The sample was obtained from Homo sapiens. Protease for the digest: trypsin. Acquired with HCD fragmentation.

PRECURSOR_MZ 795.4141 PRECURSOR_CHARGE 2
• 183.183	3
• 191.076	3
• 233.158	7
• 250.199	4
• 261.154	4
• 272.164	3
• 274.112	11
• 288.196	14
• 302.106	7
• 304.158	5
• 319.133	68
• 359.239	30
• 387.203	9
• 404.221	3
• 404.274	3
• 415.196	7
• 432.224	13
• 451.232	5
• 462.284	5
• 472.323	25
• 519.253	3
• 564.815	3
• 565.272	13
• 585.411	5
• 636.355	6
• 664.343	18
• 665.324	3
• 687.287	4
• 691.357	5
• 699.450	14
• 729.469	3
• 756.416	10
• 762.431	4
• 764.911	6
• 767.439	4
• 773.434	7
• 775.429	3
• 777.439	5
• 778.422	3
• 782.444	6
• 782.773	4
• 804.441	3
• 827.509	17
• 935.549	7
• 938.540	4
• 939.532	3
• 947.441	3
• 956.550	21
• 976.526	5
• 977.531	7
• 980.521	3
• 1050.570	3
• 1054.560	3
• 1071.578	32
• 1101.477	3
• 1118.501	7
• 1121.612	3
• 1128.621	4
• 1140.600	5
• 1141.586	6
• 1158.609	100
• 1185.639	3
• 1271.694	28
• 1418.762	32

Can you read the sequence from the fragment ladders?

The precursor at m/z 795.4141 with charge 2+ has a neutral mass of 1588.814 Da.

y series read C-terminus first; origin at water plus a proton (19.018):
y 359.239: +340.221 = an open gap
y 472.323: +113.084 = L/I
y 585.411: +113.088 = L/I
y 699.450: +114.039 = N
y 827.509: +128.059 = Q
y 956.550: +129.041 = E
y 1071.578: +115.028 = D
y 1158.609: +87.031 = S
y 1271.694: +113.085 = L/I
y 1418.762: +147.068 = F
The last y ion falls 171.06 short of MH+, which corresponds to possibly G + N (order not shown)

b series, N-terminal end first, starting from the mass of a proton (1.007):
b 432.224: +431.217 = an open gap
b 519.253: +87.029 = S
b 1118.501: +599.248 = an open gap

Reading, N- to C-terminus: [171.06]FLSDEQNLL[340.221] (unresolved stretches are given as masses). Read L as L or I.

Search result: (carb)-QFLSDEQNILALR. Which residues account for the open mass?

171.06 Da is (carb)-Q, whose residues add up to 171.064.
340.221 Da is ALR, whose residues add up to 340.222.
Its calculated mass is 1588.821 Da, and the precursor gives 1588.814.

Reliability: 0.99
Annotation: 1158.61 y10; 1071.58 y9; 1418.76 y12; 359.24 y3; 1271.69 y11; 472.32 y4; 956.55 y8; 827.51 y7; 699.45 y6; 432.22 b3; 1118.50 b9; 415.20 b3-NH3; 1141.59 y10-NH3; 636.36 y11++; 1140.60 y10-H2O; 585.41 y5; 938.54 y8-H2O; 519.25 b4; 1054.56 y9-NH3; 939.53 y8-NH3; 1101.48 b9-NH3